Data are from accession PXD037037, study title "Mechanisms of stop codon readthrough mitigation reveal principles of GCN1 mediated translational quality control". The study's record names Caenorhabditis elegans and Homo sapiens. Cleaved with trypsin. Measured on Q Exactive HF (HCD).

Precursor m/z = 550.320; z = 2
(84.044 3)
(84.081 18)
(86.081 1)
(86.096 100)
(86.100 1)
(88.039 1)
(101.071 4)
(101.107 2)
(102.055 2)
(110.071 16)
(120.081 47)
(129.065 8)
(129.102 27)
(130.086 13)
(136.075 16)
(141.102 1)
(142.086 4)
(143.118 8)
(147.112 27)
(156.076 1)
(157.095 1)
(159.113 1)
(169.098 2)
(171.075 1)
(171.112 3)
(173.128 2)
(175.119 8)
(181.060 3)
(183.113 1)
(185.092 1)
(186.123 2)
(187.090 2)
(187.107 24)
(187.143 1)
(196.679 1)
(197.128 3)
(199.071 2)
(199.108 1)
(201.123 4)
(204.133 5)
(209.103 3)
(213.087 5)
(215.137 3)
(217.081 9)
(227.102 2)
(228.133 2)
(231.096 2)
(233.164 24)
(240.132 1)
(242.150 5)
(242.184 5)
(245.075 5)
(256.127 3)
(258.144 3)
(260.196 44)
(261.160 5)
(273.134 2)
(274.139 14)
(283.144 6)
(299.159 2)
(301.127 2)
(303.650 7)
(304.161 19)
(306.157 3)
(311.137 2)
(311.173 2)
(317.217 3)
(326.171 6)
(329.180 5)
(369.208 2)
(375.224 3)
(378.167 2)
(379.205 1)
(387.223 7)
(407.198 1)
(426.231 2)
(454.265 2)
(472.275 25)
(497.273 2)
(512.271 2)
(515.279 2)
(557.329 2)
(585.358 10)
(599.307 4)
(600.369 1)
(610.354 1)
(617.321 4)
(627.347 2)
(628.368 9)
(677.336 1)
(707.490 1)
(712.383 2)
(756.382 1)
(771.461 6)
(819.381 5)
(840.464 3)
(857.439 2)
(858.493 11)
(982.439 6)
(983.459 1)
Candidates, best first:
- AGLSK[+58.0055]LPDLK (confidence 75%)
Observed mass: 1098.625 Da
Peak assignments: {"84.081": "immonium K-NH3", "86.096": "immonium L/I", "88.039": "immonium D", "101.071": "a2", "101.107": "immonium K", "129.065": "b2", "129.102": "y1-H2O", "130.086": "y1-NH3", "143.118": "GL-CO internal", "147.112": "y1", "171.112": "GL internal", "173.128": "LS-CO internal", "183.113": "LS-H2O internal", "185.092": "PD-CO internal", "201.123": "LS internal", "213.087": "PD internal", "242.150": "b3", "242.184": "y2-H2O", "256.127": "SK[+58.0055]-H2O internal", "258.144": "b5²⁺", "260.196": "y2", "274.139": "SK[+58.0055] internal", "311.173": "b4-H2O", "326.171": "LPD internal", "329.180": "b4", "375.224": "y3", "387.223": "LSK[+58.0055] internal", "454.265": "y4-H2O", "472.275": "y4", "497.273": "b5-H2O", "512.271": "K[+58.0055]LPD internal", "515.279": "b5", "585.358": "y5", "600.369": "a6", "610.354": "b6-H2O", "628.368": "b6", "771.461": "y6", "858.493": "y7"}